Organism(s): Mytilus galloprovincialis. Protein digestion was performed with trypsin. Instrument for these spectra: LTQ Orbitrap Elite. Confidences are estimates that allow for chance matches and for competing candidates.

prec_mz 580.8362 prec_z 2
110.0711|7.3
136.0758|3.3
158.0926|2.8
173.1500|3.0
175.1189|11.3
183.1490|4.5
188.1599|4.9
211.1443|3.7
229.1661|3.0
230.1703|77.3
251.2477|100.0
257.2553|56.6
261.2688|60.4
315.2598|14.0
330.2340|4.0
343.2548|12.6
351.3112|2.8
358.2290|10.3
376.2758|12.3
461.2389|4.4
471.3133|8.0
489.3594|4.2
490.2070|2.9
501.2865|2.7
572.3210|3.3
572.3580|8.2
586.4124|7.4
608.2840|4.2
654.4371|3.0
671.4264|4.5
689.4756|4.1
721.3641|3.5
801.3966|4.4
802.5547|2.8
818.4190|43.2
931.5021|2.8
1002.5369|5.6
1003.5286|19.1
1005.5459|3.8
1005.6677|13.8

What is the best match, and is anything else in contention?
1. (+229.16)-IPLTNSMR: 99%

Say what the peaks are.
158.0926 (y1-NH3), 175.1189 (y1), 230.1703 (tag ion), 315.2598 (a1), 343.2548 (b1), 490.2070 (y4-NH3), 572.3210 (precursor-NH3 2+), 608.2840 (y5), 654.4371 (b4), 721.3641 (y6), 801.3966 (y7-NH3), 818.4190 (y7)

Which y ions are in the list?
y1, y5, y6 and y7.

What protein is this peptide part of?
Dynein heavy chain, axonemal (MGAL_10B018576, A0A8B6FGA8), residues 2197 to 2204.

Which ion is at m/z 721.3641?
m/z 721.3641 is assigned as y6, that is, the last 6 residues (LTNSMR), charge 1+.

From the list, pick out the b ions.
b1 and b4.